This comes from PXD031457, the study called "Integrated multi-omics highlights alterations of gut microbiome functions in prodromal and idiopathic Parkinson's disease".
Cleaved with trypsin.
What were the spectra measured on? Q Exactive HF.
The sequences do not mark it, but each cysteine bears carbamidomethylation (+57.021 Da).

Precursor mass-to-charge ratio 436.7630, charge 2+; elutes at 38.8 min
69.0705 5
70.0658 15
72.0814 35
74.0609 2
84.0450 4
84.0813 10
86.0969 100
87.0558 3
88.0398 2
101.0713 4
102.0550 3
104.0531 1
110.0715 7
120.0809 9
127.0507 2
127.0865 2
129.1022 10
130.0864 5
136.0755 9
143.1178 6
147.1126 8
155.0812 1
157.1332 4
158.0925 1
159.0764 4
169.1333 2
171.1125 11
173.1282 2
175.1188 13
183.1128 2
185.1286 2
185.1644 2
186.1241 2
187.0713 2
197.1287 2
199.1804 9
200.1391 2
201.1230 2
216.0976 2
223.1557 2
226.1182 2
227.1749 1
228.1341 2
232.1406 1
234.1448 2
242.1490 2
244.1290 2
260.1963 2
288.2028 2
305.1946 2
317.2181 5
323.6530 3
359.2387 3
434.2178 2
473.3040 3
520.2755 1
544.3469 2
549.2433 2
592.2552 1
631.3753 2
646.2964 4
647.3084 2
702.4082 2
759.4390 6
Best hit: IGASAGVGLK (prob. 99%)
Mods: none | Calculated mass: 871.5127 Da | Mass error: -1.5 ppm | Explained intensity: 60% | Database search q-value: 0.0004 | Neutral mass: 871.511 Da
Assignments:
imm. V: 72.0814
imm. K-17: 84.0813
imm. L/I: 86.0969
y1-18: 129.1022
y1-17: 130.0864
a2: 143.1178
y1: 147.1126
int(AS): 159.0764
b2: 171.1125
int(GAS): 216.0976
int(AGV): 228.1341
b3: 242.1490
y2: 260.1963
y3: 317.2181
y5: 473.3040
y6: 544.3469
y7: 631.3753
y8: 702.4082
y9: 759.4390